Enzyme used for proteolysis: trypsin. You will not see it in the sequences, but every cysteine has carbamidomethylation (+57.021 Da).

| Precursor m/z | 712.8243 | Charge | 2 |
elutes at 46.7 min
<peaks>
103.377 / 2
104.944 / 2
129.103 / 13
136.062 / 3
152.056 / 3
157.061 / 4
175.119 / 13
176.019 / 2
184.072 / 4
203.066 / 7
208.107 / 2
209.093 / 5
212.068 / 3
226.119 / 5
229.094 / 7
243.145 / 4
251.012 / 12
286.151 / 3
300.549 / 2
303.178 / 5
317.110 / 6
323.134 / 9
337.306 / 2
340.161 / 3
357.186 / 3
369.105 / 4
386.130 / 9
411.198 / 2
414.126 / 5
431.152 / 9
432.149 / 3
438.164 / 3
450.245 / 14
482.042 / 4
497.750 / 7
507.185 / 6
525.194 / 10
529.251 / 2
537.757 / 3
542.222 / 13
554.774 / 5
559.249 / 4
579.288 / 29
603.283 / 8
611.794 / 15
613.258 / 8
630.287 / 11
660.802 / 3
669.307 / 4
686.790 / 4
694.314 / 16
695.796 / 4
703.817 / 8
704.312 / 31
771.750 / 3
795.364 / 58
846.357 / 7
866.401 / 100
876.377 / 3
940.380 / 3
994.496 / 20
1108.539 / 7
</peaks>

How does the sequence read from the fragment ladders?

Neutral precursor mass: 1423.634 Da, from m/z 712.8243 at charge 2+.

Reading the y ions from the C-terminus, with water plus a proton (19.018) as the start:
y1 175.119: +156.101 = R
y2 303.178: +128.059 = Q
y3 450.245: +147.067 = F
y4 579.288: +129.043 = E
y5 694.314: +115.026 = D
y6 795.364: +101.050 = T
y7 866.401: +71.037 = A
y8 994.496: +128.095 = K
y9 1108.539: +114.043 = N
From the last y ion to the intact peptide (MH+): 316.10 = an unread stretch

The b ions, taken from the N-terminus, build up from a proton (1.007):
b2 203.066: +202.059 = perhaps A + M, or D + S (order unknown)
b3 317.110: +114.044 = N
b4 431.152: +114.042 = N
b5 559.249: +128.097 = K
b6 630.287: +71.038 = A
b8 846.357: +216.070 = perhaps D + T, or E + S (order unknown)

So far the sequence reads [202.059 Da]NNKATDEFQR, with masses in place of the unread parts.

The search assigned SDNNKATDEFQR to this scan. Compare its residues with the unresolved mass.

Gap 202.059 -> SD (202.059)
Whole peptide: calculated 1423.633 Da, measured 1423.634.

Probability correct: 99%
Explained peaks: 866.401: y7 | 795.364: y6 | 704.312: prec-NH3²⁺ | 579.288: y4 | 994.496: y8 | 694.314: y5 | 611.794: y10²⁺ | 450.245: y3 | 542.222: b5-NH3 | 175.119: y1 | 630.287: b6 | 431.152: b4 | 703.817: prec-H2O²⁺ | 613.258: b6-NH3 | 603.283: y10-NH3²⁺ | 497.750: y8²⁺ | 1108.539: y9 | 229.094: internal-NN | 203.066: b2 | 846.357: b8 | 317.110: b3 | 303.178: y2 | 554.774: y9²⁺ | 414.126: b4-NH3 | 669.307: y11²⁺ | 243.145: internal-NK | 559.249: b5 | 660.802: y11-NH3²⁺ | 357.186: internal-NNK | 286.151: y2-NH3